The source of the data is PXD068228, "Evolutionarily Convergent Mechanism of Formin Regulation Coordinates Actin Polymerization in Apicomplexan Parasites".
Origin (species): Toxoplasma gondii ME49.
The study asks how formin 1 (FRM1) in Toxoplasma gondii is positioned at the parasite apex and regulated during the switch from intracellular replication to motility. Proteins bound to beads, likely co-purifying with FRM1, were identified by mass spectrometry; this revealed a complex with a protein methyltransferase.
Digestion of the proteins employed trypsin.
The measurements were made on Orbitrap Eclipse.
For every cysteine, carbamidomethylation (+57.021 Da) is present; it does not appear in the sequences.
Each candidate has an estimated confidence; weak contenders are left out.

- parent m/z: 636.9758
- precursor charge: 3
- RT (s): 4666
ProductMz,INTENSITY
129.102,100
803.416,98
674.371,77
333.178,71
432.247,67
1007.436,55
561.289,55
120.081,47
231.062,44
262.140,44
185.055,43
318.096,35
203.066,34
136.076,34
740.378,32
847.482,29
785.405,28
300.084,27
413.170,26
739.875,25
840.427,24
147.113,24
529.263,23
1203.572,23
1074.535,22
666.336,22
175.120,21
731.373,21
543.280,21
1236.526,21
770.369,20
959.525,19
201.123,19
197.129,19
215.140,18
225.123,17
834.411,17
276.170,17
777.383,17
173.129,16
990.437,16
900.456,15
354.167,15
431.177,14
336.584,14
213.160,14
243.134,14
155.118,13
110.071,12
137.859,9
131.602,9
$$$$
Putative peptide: DDSLFKEDGVELEVADK (99%)
Formula: C82H129N19O33; Theoretical neutral mass: 1907.9000 Da; Matched intensity: 74%; Order not shown by the fragments: D8-G9
Ion assignments: 120.081: imm. F; 129.102: y1-H2O; 147.113: y1; 173.129: internal SL-CO; 201.123: internal SL; 203.066: a2; 215.140: internal EL-CO; 225.123: internal EL-H2O; 231.062: b2; 243.134: internal EL; 262.140: y2; 276.170: internal FK; 300.084: b3-H2O; 318.096: b3; 333.178: y3; 413.170: b4-H2O; 431.177: b4; 432.247: y4; 529.263: y10-NH3^2; 543.280: y5-H2O; 561.289: y5; 666.336: y12^2; 674.371: y6; 739.875: y13^2; 740.378: y13^2 isotope; 785.405: y7-H2O; 803.416: y7; 1007.436: b9; 1074.535: y10; 1203.572: y11